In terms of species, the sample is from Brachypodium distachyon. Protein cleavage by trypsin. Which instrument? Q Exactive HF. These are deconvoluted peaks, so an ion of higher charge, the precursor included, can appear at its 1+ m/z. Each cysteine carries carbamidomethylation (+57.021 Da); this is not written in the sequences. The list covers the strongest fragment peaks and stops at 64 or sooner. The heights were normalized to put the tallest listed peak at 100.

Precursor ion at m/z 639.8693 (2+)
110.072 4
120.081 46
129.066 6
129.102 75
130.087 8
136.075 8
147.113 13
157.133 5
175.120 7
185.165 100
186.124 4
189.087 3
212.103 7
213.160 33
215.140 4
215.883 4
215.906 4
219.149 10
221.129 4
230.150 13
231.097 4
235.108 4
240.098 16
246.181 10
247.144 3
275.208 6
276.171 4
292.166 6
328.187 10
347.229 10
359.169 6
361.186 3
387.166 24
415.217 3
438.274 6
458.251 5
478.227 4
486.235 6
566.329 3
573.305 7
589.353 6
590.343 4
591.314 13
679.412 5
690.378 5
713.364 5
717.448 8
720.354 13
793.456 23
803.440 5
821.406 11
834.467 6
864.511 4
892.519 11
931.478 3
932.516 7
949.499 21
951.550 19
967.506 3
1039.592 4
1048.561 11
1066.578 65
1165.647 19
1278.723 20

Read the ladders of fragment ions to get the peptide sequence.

Given a precursor m/z of 639.8693 and a charge of 2+, the neutral mass equals 1277.724 Da.

y series, read from the C-terminus, starting from water plus a proton (19.018):
y2 246.181: +227.163 = a gap (could be K + V, in either order)
y3 347.229: +101.048 = T
y5 589.353: +242.124 = a gap (could be E + L/I, or K + N, in either order)
y6 717.448: +128.095 = K
y7 864.511: +147.063 = F
y8 951.550: +87.039 = S
y9 1066.578: +115.028 = D
y10 1165.647: +99.069 = V
From the final y ion to the whole peptide (MH+): 113.08 = L/I

b series, N-terminal end first, starting from the mass of a proton (1.007):
b2 213.160: +212.153 = a gap (could be L/I + V, in either order)
b3 328.187: +115.027 = D
b4 415.217: +87.030 = S
b6 690.378: +275.161 = a gap (could be F + K, in either order)
b8 932.516: +242.138 = a gap (could be E + L/I, or K + N, in either order)
Last b -> MH+ - H2O (whole peptide): 328.20 = an unassigned stretch

Combined: LVDSFK<242.138>T<227.163>. These steps give only the mass of each gap. L stands for leucine or isoleucine, which have the same mass.

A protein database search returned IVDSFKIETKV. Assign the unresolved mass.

IE weighs 242.127, for the gap of 242.138.
KV weighs 227.163, for the gap of 227.163.
Peptide mass: 1277.723 Da (calculated).

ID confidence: 99%
Interpreted peaks:
| m/z | ion |
|---|---|
| 120.081 | F immonium |
| 185.165 | a2 |
| 213.160 | b2 |
| 230.150 | int TK |
| 231.097 | int ET |
| 235.108 | int SF |
| 246.181 | y2 |
| 276.171 | int FK |
| 328.187 | b3 |
| 347.229 | y3 |
| 415.217 | b4 |
| 478.227 | int DSFK |
| 589.353 | y5 |
| 690.378 | b6 |
| 717.448 | y6 |
| 864.511 | y7 |
| 932.516 | b8 |
| 951.550 | y8 |
| 1048.561 | y9-18 |
| 1066.578 | y9 |
| 1165.647 | y10 |
| 1278.723 | parent |